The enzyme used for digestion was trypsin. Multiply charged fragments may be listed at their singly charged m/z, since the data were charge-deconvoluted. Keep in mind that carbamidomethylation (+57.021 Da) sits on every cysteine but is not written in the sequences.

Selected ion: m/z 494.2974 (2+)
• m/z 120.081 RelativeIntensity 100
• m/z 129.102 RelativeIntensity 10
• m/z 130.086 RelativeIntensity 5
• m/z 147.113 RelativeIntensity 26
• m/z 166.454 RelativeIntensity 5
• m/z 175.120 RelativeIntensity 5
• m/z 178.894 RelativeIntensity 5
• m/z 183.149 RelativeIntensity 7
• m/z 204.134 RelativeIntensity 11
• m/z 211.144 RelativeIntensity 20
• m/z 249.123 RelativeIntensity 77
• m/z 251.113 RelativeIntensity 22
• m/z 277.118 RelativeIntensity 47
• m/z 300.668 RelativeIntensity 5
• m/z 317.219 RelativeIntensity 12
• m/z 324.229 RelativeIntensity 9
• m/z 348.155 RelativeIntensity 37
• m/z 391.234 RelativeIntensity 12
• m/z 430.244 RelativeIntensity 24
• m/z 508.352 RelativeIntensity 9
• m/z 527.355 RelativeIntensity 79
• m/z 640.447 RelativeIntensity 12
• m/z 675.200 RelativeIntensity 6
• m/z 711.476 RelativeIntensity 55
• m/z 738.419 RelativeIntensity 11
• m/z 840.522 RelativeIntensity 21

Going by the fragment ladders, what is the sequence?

Precursor: m/z 494.2974; charge: 2+; neutral mass: 986.580 Da.

y ladder (C-terminus first), start = water + proton (19.018):
y1 147.113: +128.095 = K
y2 204.134: +57.021 = G
y3 317.219: +113.085 = L/I
y5 527.355: +210.136 = a gap that may be L/I + P (this step gives no order)
y6 640.447: +113.092 = L/I
y7 711.476: +71.029 = A
y8 840.522: +129.046 = E
Final y -> MH+: 147.07 = F

Start at 1.007 (a proton) and follow the b series from the N-terminus:
b2 277.118: +276.111 = a gap that may be E + F (this step gives no order)
b3 348.155: +71.037 = A

Sequence with mass gaps: FEAL<gap 210.136>LGK. Mass does not tell L from I, so L stands for either.

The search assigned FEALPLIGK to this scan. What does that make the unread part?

Gap 210.136 -> PL (210.137)
Its calculated mass is 986.580 Da, and the precursor gives 986.580.

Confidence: firm, 99%
Peaks accounted for:
| m/z | ion |
|---|---|
| 147.113 | y1 |
| 204.134 | y2 |
| 317.219 | y3 |
| 527.355 | y5 |
| 640.447 | y6 |
| 711.476 | y7 |
| 840.522 | y8 |
| 277.118 | b2 |
| 348.155 | b3 |
| 129.102 | y1-H2O |
| 130.086 | y1-NH3 |
| 249.123 | a2 |
| 183.149 | internal LP-CO |
| 211.144 | internal LP |
| 324.229 | internal LPL |
| 120.081 | Imm-F |